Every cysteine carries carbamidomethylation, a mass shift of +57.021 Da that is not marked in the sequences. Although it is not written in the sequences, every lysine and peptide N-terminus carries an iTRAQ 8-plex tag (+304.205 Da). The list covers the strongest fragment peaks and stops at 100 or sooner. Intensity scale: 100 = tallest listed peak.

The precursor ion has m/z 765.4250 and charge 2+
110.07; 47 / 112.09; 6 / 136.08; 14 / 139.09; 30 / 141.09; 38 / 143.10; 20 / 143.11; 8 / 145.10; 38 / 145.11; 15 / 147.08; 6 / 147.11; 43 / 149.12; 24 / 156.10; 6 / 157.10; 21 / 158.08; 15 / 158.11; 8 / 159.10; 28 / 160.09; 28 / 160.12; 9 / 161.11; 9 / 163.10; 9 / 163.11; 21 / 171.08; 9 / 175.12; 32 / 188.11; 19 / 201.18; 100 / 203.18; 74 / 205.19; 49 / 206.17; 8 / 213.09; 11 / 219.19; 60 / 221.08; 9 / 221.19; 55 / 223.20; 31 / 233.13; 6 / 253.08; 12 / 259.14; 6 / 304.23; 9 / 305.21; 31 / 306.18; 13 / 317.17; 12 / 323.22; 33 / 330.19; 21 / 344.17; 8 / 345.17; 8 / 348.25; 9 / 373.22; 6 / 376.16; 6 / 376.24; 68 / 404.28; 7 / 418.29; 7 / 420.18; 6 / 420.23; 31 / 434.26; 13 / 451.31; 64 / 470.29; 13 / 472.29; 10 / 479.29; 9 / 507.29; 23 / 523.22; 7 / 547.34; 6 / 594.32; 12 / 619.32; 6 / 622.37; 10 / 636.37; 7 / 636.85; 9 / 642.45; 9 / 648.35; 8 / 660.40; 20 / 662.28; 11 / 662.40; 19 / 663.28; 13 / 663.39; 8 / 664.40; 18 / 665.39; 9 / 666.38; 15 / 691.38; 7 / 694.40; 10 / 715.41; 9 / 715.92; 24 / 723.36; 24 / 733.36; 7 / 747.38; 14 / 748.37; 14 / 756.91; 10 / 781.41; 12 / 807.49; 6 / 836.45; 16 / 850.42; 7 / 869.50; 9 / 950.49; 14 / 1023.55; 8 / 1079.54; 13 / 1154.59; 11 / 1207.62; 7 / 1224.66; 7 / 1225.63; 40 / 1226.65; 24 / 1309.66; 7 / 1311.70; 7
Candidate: AMSELNEK (confidence 0.99)
Monoisotopic mass: 1528.8381 Da
Mass error: -1.7 ppm
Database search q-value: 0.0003
Protein match: beta-mannosidase (C7M84_000860, A0A3R7N8V9)
Taxon: Penaeus vannamei
Observed mass: 1528.835 Da
Order not fixed by the main ion series: none
Fragment assignments:
451.31: y1
694.40: y3
807.49: y4
1023.55: y6
1154.59: y7
376.24: b1
507.29: b2
594.32: b3
723.36: b4
836.45: b5
950.49: b6
1079.54: b7
348.25: a1
479.29: a2
756.91: precursor-NH3++

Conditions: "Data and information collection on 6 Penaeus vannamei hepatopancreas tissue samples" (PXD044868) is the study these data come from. The origin of the sample is Penaeus vannamei. The sample: material: hepatopancreas; treatment: white spot syndrome virus infection; time: 12 h post infection. The peptides come from proteins digested with trypsin. The mass spectrometer used for acquisition was Q Exactive HF.